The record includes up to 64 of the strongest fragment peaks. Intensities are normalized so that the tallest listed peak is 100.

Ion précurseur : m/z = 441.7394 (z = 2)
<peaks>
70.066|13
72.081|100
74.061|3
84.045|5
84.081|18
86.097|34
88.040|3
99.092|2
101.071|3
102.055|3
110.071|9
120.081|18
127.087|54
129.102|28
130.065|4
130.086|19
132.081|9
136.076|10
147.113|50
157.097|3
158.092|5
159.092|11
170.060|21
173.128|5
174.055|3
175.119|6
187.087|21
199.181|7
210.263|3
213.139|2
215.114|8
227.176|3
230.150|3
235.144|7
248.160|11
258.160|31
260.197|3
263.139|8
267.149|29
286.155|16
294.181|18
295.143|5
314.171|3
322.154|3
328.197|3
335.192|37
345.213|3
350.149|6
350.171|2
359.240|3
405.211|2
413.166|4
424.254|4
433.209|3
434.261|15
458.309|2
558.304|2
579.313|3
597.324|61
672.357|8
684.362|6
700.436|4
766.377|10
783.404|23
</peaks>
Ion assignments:
mz,ion
72.081,imm(V)
74.061,imm(T)
84.081,imm(K-NH3)
129.102,y1-H2O
130.086,y1-NH3
136.076,imm(Y)
147.113,y1
159.092,imm(W)
230.150,y2-H2O
235.144,internal YV-CO
248.160,y2
258.160,a2
263.139,internal YV
286.155,b2
322.154,internal WY-CO
335.192,y3
350.149,internal WY
350.171,internal YVS
434.261,y4
579.313,y5-H2O
597.324,y5
766.377,y6-NH3
783.404,y6
Putative peptide: VWYVSTK
How sure: near certain
Chemical formula: C43H63N9O11
Monoisotopic mass: 881.4647 Da
Error: -0.5 ppm
Intensity explained: 58%
Backbone bonds with an ion: 6 of 6
Source protein: Putative streptogramin lyase (NVIE_003330, A0A060HCR5)
Residues: 110-116
Precursor neutral mass: 881.464 Da

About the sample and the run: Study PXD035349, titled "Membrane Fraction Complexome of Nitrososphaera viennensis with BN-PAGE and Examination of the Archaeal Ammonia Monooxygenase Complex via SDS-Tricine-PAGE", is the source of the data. This sample is of Nitrososphaera viennensis EN76 origin. Sample details: strain: EN76; material: membrane fraction; medium: freshwater medium with ammonium chloride and pyruvate; setting: continuous bioreactor culture; extract: n-dodecyl-beta-D-maltoside solubilised membrane proteins, gel bands. Digestion protease: trypsin. Acquisition instrument: Q Exactive HF. The software merged each recognised isotope cluster into one peak at charge 1.